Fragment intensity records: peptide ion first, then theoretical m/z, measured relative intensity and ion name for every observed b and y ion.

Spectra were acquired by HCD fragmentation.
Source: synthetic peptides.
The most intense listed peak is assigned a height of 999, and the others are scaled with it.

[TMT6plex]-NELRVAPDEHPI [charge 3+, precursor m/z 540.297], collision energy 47
132.102	20	y1
229.155	959	y2
344.213	140	b1
371.724	190	b4++
421.258	50	b5++
456.777	100	b6++
473.256	330	b2
505.303	40	b7++
562.817	999	b8++
586.340	100	b3
627.338	80	b9++
742.441	30	b4
912.546	10	b6
1124.626	140	b8
1253.669	10	b9

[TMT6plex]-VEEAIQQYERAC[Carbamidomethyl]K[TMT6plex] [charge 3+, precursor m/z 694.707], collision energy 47
268.657	10	y2++
329.239	559	b1
376.276	410	y1
382.226	100	y4++
446.747	20	y5++
458.281	589	b2
528.279	20	y6++
536.306	310	y2
587.324	999	b3
592.308	50	y7++
607.344	330	y3
658.361	989	b4
738.388	20	b10++
748.398	30	y10++
763.445	30	y4
771.445	290	b5
899.504	100	b6
1027.562	30	b7
1055.551	20	y6
1311.668	20	y8

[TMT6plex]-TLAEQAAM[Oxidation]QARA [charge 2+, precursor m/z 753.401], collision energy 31
246.156	182	y2
317.193	182	y3
331.218	424	b1
445.252	242	y4
515.339	605	b3
592.287	91	y5
644.382	999	b4
663.324	182	y6
708.877	818	b11++
734.361	242	y7
772.440	605	b5
843.477	545	b6
862.420	333	y8
914.514	575	b7
991.463	242	y9
1061.550	182	b8
1175.584	121	y11

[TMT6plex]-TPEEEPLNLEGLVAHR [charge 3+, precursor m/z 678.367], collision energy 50
175.119	529	y1
312.178	100	y2
331.218	999	b1
383.215	150	y3
428.271	20	b2
482.283	110	y4
557.313	569	b3
595.367	40	y5
652.389	230	y6
686.356	669	b4
781.432	100	y7
815.398	529	b5
894.516	40	y8
912.451	30	b6
1008.559	30	y9
1025.535	10	b7

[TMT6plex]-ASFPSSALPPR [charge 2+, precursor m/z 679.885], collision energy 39
175.119	500	y1
272.172	161	y2
301.207	693	b1
369.224	999	y3
388.239	919	b2
482.309	129	y4
535.308	919	b3
553.346	97	y5
632.361	32	b4
640.378	97	y6
719.393	129	b5
727.410	97	y7
806.425	483	b6
824.462	725	y8
877.462	854	b7
971.531	177	y9
990.546	354	b8
1058.563	338	y10
1087.599	32	b9

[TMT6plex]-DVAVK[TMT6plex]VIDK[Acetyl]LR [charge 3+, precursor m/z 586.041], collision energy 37
175.119	290	y1
288.203	30	y2
345.197	230	b1
444.266	120	b2
458.309	599	y3
486.318	210	b5++
515.303	130	b3
535.852	210	b6++
571.877	70	y7++
573.336	60	y4
592.394	170	b7++
614.371	60	b4
621.411	70	y8++
649.908	999	b8++
656.929	170	y9++
686.420	80	y5
706.464	310	y10++
734.961	300	b9++
785.488	90	y6
791.503	160	b10++

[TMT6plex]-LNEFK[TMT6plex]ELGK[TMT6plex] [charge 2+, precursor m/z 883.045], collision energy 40
343.254	739	b1
376.276	729	y1
433.297	929	y2
457.297	579	b2
516.845	90	y5++
545.837	50	b5++
546.381	649	y3
586.340	999	b3
590.379	210	y6++
610.358	150	b6++
654.900	40	y7++
675.424	599	y4
695.411	60	b8++
711.922	160	y8++
733.408	430	b4
1032.682	360	y5
1090.666	569	b5
1179.750	310	y6
1219.709	749	b6
1308.793	120	y7
1332.793	180	b7
1389.814	150	b8
1422.836	170	y8

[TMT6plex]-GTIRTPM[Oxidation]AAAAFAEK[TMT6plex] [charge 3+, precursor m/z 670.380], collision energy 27
329.216	200	b4++
362.216	150	y4++
376.276	899	y1
379.740	275	b5++
397.734	50	y5++
501.784	125	b7++
504.290	200	y8++
505.318	575	y2
537.302	200	b8++
572.821	325	b9++
576.355	999	y3
608.339	450	b10++
643.858	799	b11++
717.392	450	b12++
723.424	599	y4
752.911	250	b13++
794.461	375	y5
817.432	350	b14++
861.974	50	y14++
865.498	175	y6
936.535	100	y7
1007.572	75	y8

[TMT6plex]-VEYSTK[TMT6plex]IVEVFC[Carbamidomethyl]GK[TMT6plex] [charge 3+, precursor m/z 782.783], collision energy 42
329.239	869	b1
376.276	909	y1
433.297	689	y2
458.281	999	b2
583.845	869	b6++
593.328	859	y3
621.345	360	b3
640.387	539	b7++
689.921	370	b8++
708.377	250	b4
740.396	719	y4
754.442	679	b9++
803.976	90	b10++
809.424	230	b5
839.465	330	y5
968.507	280	y6
1009.555	160	y13++
1067.576	250	y7
1166.682	70	b6
1180.660	120	y8
1279.766	60	b7

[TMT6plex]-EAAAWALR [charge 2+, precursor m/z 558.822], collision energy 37
175.119	949	y1
288.203	60	y2
359.213	260	b1
430.250	180	b2
501.287	320	b3
545.319	90	y4
572.324	999	b4
616.357	60	y5
687.394	120	y6
758.403	879	b5
829.441	649	b6
942.525	160	b7

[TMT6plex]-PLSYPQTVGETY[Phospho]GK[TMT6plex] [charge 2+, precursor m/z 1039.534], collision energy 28
376.276	100	y1
433.297	130	y2
440.307	310	b2
527.339	350	b3
676.327	50	y3
690.402	999	b4
776.368	20	y11++
777.375	130	y4
915.514	80	b6
963.439	410	y6
1016.561	110	b7
1062.507	90	y7
1115.630	240	b8
1163.555	100	y8
1301.694	60	b10
1388.666	639	y10
1551.729	80	y11
1638.761	80	y12